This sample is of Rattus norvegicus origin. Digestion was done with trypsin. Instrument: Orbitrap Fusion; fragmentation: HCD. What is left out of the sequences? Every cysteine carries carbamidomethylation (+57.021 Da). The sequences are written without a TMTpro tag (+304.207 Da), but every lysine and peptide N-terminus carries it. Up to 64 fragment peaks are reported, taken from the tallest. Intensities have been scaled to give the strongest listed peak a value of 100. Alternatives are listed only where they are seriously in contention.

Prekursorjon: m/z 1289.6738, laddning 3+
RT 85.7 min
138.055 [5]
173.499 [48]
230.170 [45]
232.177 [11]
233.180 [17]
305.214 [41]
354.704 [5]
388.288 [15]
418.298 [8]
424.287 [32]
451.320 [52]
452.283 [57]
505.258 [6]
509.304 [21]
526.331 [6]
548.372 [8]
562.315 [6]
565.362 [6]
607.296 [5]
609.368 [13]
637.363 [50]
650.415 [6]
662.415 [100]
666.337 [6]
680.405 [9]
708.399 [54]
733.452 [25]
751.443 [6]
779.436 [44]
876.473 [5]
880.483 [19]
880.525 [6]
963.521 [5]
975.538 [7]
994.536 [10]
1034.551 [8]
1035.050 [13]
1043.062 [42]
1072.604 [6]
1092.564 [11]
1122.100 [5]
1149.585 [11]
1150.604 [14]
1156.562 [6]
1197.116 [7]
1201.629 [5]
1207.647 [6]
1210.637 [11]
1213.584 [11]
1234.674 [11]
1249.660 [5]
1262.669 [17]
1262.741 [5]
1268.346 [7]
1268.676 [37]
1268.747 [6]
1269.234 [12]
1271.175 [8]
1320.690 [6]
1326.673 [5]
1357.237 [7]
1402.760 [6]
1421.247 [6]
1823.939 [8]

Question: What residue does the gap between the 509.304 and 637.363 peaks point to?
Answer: Observed 128.059, residue mass 128.059, matched to glutamine (Q).

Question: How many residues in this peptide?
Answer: 33 residues.

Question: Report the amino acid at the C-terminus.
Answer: Residue: lysine (K).

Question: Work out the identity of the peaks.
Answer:
451.320	y1 +K
565.362	y2 +N
662.415	y3 +P
733.452	y4 +A
880.525	y5 +F
1234.674	y9
1402.760	y11 +PA
994.536	y16(2+)
1043.062	y17(2+) +P
1122.100	y19(2+) +GT
1150.604	y20(2+) +G
1271.175	y23(2+) +GAI
452.283	b1 +F
509.304	b2 +G
637.363	b3 +Q
708.399	b4 +A
779.436	b5 +A
880.483	b6 +T
1156.562	b8 +M(ox)E
1213.584	b9 +G
1326.673	b10 +I
1034.551	y17-17(2+)
1262.669	y23-17(2+)
963.521	b7-64
1092.564	b8-64
1149.585	b9-64
424.287	a1
609.368	a3
680.405	a4
751.443	a5
1268.346	parent-64(3+)
305.214	whole tag
1035.050	y17-17(2+) isotope

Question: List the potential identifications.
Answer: FGQAATM(ox)EGIGAIGGTPPAFNRPAPGAEFAPNK - 99%

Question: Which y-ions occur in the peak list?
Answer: y1, y2, y3, y4, y5, y9, y11, y16, y17, y19, y20 and y23.

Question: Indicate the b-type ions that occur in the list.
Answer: b1, b2, b3, b4, b5, b6, b8, b9 and b10.

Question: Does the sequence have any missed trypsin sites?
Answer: No missed cleavages.

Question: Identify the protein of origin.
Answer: Non-POU domain-containing octamer-binding protein (Nono, Q5FVM4), residues 440 to 472 (other genes whose proteins hold it: 1).